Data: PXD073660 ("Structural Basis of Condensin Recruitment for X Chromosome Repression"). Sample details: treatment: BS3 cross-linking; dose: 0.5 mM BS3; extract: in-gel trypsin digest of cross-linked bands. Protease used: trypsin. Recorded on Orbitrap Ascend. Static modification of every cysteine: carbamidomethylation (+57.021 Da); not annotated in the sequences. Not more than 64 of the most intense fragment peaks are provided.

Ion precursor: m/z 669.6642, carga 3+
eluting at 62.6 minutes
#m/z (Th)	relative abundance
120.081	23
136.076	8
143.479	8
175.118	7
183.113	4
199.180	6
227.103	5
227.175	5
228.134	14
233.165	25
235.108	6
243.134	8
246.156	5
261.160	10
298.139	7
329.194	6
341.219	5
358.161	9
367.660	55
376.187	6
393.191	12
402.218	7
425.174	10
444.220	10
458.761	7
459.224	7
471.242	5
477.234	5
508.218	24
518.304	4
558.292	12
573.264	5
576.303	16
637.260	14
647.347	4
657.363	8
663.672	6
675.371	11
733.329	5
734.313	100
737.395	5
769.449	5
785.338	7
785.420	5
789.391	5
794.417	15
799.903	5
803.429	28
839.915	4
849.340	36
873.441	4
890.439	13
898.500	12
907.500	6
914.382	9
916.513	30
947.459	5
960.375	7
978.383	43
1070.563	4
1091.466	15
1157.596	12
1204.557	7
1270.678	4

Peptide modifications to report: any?
Yes. Reportable: deamidation on N14 and oxidation on M15.

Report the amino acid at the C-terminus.
Residue: arginine (R).

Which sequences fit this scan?
FLDTVVQLLEDPEN[+0.9840]M[+15.9949]AR
Match confidence: confident, 99%

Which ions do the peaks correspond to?
175.118 = y1, 246.156 = y2, 393.191 = y3, 508.218 = y4, 637.260 = y5, 734.313 = y6, 367.660 = y6(2+), 849.340 = y7, 425.174 = y7(2+), 978.383 = y8, 1091.466 = y9, 1204.557 = y10, 261.160 = b2, 376.187 = b3, 477.234 = b4, 576.303 = b5, 675.371 = b6, 803.429 = b7, 916.513 = b8, 329.194 = y3-64, 444.220 = y4-64, 573.264 = y5-64, 785.338 = y7-64, 914.382 = y8-64, 960.375 = y8-18, 459.224 = b4-18, 558.292 = b5-18, 657.363 = b6-18, 785.420 = b7-18, 898.500 = b8-18, 233.165 = a2, 199.180 = internal LL-28, 227.103 = internal PE, 227.175 = internal LL, 228.134 = internal VQ, 243.134 = internal LE, 341.219 = internal VQL, 358.161 = internal LED, 471.242 = internal LLED, 120.081 = imm. F

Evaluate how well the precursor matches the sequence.
We calculate m/z 669.6628, so the error is +2.0 ppm.

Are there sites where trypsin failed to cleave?
No site was missed.

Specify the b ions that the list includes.
b2, b3, b4, b5, b6, b7 and b8.